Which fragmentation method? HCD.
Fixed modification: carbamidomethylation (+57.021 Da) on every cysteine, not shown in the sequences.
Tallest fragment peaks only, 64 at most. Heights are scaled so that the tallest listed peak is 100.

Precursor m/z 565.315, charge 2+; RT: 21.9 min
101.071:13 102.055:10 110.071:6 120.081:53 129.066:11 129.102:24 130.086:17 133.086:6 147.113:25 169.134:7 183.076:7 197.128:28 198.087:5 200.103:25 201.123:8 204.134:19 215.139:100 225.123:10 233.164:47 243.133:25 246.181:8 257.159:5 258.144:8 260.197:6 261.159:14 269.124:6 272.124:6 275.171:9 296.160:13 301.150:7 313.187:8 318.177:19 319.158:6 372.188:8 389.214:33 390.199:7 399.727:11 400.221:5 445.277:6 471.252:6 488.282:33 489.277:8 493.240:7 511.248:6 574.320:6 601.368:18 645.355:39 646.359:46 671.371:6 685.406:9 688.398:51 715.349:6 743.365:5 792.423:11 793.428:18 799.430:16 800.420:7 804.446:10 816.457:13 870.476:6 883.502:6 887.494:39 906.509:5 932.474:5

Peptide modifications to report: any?
Negative.

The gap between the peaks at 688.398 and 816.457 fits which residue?
Spacing 128.059 -> glutamine (Q), residue mass 128.059.

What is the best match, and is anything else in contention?
#1 EIAQSIVANGK	firm, 99%

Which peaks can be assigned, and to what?
imm Q	101.071
a1	102.055
y1-H2O	129.102
y1-NH3	130.086
y1	147.113
internal AQ	200.103
internal SI	201.123
y2	204.134
a2	215.139
b2-H2O	225.123
b2	243.133
b3-H2O	296.160
y3-NH3	301.150
internal IAQ	313.187
y3	318.177
y4-NH3	372.188
y4	389.214
y8-H2O++	399.727
y8-NH3++	400.221
y5-NH3	471.252
y5	488.282
b5-H2O	511.248
y6	601.368
y7-NH3	671.371
y7	688.398
y8-NH3	799.430
y8	816.457
y9	887.494

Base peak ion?
m/z 215.139, ion a2, the first 2 residues (EI), charge 1+, minus CO.

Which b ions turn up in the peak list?
b2.